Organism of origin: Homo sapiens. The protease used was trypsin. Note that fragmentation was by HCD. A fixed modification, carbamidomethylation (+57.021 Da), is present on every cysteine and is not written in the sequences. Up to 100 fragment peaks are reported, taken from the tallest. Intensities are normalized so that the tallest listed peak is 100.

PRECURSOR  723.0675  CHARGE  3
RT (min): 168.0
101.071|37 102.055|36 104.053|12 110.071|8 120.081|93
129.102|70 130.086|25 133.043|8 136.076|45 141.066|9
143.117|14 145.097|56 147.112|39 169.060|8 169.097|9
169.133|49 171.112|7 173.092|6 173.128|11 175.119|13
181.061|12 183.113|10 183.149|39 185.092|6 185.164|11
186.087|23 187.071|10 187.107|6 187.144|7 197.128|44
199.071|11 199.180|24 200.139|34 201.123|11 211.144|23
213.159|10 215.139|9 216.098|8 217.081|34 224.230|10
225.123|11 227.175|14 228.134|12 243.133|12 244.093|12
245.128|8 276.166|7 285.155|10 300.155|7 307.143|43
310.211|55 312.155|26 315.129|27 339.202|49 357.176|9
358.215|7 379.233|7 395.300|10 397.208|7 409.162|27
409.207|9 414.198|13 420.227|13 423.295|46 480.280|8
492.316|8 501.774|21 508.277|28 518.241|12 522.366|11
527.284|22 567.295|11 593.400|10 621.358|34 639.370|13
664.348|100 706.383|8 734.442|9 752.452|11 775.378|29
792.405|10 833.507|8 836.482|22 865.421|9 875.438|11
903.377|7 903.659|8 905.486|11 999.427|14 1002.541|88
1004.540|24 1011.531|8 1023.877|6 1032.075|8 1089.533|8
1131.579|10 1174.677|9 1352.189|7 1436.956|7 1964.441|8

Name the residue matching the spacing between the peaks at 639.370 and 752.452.
Gap of 113.082 observed, consistent with residue mass 113.084 for leucine or isoleucine (L/I).

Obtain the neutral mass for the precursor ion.
Taking the proton mass 1.00728 off the m/z and then multiplying by 3 gives 2166.181 Da.

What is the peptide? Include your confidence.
{"ESLPVIIVANEPLQPFLCK": "secure, 99%"}

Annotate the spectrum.
mz,ion
147.112,y1
307.143,y2
420.227,y3
567.295,y4
664.348,y5
792.405,y6
905.486,y7
1002.541,y8
501.774,y8²⁺
1131.579,y9
217.081,b2
639.370,b6
752.452,b7
129.102,y1-H2O
130.086,y1-NH3
775.378,y6-NH3
199.071,b2-H2O
312.155,b3-H2O
409.207,b4-H2O
508.277,b5-H2O
621.358,b6-H2O
734.442,b7-H2O
833.507,b8-H2O
102.055,a1
285.155,int. VAN
310.211,int. LPV
315.129,int. ANE
339.202,int. PLQ
358.215,int. PFL
414.198,int. VANE
423.295,int. LPVI
518.241,int. PFLC
522.366,int. PVIIV
593.400,int. PVIIVA
101.071,imm(Q)
120.081,imm(F)
133.043,imm(C(cam))